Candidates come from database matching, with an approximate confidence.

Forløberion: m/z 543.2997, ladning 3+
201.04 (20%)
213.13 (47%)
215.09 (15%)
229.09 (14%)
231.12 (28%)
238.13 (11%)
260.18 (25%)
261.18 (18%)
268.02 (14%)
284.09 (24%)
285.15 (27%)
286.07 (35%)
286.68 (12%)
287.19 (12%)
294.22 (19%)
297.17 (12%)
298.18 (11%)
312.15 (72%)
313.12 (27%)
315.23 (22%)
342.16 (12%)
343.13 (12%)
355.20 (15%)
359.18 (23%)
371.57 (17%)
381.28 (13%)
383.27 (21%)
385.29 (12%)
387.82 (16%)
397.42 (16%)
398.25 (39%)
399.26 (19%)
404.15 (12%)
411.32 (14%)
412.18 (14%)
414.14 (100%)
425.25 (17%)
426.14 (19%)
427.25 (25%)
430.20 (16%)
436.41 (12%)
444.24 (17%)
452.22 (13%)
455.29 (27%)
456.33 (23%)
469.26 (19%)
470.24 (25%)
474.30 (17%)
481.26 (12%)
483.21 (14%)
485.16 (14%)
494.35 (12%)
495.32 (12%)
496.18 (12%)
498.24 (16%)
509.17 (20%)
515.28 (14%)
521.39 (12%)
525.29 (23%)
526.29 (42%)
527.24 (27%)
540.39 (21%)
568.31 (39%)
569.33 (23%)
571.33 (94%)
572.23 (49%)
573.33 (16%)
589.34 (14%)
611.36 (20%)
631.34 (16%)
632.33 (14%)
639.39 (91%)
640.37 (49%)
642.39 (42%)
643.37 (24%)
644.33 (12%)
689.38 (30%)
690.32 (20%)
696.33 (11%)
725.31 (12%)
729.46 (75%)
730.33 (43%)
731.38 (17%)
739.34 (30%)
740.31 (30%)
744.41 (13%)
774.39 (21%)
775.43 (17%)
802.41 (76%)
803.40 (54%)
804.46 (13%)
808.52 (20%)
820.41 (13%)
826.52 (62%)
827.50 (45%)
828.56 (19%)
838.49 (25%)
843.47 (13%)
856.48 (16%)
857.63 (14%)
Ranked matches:
* GIFHIAYPSAPDVLK - near certain, 99%
Elemental formula: C78H118N18O20
Matched intensity: 29%
Backbone bonds with an ion: 9 of 14
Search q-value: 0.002
Stretches of unproven order: G1-H4, P8-S9, L14-K15
Matched peaks: 260.18: y2, 359.18: y3, 414.14: y8++, 455.29: b4, 474.30: y4, 568.31: b5, 571.33: y5, 639.39: b6, 640.37: b6 iso1, 642.39: y6, 729.46: y7 or y13++, 802.41: b7, 826.52: y8

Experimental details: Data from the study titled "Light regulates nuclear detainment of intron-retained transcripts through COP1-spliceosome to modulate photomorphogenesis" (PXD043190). The sample under study is from Arabidopsis thaliana. Sample details: genotype: DCS5 overexpression (YFP tag); treatment: immunoprecipitation bait DCS5 (YFP tag). The proteins underwent trypsin digestion. Mass spectrometer Orbitrap Fusion, fragmentation HCD. Fragment m/z values are accurate only to about 0.5.